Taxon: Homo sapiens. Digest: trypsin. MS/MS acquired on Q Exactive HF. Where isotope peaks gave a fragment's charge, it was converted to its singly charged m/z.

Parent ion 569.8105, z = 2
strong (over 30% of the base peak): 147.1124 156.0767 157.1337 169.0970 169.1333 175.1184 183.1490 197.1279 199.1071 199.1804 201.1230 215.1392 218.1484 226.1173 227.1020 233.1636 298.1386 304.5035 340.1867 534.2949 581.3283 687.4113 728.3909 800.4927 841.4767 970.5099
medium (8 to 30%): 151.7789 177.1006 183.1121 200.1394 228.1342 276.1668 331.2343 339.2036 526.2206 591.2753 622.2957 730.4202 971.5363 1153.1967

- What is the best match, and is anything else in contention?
  APELFSYIAK
Confidence in the match: very strong, 99%

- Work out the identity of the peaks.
  147.11 (y_1+) | 169.10 (b_2+) | 200.14 (y_2-H2O+) | 201.12 (y_2-NH3+) | 218.15 (y_2+) | 298.14 (b_3+) | 331.23 (y_3+) | 340.19 (int(PEL)) | 534.29 (y_9++) | 581.33 (y_5+) | 728.39 (y_6+) | 841.48 (y_7+) | 970.51 (y_8+)

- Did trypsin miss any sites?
  Count: 0.

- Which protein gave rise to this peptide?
  5'-3' exoribonuclease 1 (XRN1, Q8IZH2), residues 994 to 1003.